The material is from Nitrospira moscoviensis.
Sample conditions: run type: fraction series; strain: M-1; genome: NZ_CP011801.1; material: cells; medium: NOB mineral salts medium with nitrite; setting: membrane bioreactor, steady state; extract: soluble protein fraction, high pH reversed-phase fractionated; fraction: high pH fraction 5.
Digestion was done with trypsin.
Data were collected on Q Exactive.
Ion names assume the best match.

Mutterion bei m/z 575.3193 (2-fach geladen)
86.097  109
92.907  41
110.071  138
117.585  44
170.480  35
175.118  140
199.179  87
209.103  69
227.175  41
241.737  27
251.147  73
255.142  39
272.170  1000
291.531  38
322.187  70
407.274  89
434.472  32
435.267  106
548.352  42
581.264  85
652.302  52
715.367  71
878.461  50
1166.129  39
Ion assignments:
mz,ion
175.12,y1
272.17,y2
715.37,y6
227.18,b2
435.27,b4
548.35,b5
878.46,b8
255.14,y2-17
199.18,a2
407.27,a4
209.10,AH internal
251.15,HL internal
322.19,LAH internal
86.10,immonium L/I
110.07,immonium H
Peptide: ILAHLSQDPR
Probability correct: 99%
Alternatives: none
Formula: C50H84N16O15; Mass error: -5.4 ppm; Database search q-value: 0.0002; Protein: DNA polymerase I (polA, A0A0K2GIU7); Residues: 659-668; Neutral mass: 1148.624 Da